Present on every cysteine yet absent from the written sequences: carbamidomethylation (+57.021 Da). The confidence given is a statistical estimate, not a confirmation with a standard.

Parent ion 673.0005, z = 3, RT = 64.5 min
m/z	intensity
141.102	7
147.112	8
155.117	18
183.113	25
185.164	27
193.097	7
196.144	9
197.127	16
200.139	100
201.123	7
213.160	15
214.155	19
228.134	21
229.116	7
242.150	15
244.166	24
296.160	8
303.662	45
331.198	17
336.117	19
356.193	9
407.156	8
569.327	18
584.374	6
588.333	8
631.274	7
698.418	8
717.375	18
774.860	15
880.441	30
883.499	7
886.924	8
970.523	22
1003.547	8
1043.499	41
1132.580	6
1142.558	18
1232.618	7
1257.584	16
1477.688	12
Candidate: NIQLAGYDVYYEEKSPK
Match probability: 99%
Modifications: none; Theoretical neutral mass: 2015.9840 Da; Mass error: -2.2 ppm; Cleavages seen: 13 of 16
Fragment assignments: 147.112 y1, 244.166 y2, 331.198 y3, 588.333 y5, 717.375 y6, 880.441 y7, 1043.499 y8, 1142.558 y9, 1257.584 y10, 1477.688 y12, 774.860 y13++, 228.134 b2, 356.193 b3, 886.924 y15-NH3++, 200.139 a2, 214.155 internal IQ-CO, 242.150 internal IQ, 336.117 internal GYD, 407.156 internal AGYD

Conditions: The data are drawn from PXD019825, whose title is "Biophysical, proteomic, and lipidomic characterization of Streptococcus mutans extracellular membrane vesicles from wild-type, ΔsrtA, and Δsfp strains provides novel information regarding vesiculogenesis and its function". Sample source (organism): Streptococcus mutans serotype C. Conditions of this sample: material: cytoplasmic membrane; medium: Terleckyj defined medium; genotype: wild type. The protease used was trypsin. Instrument | Q Exactive HF.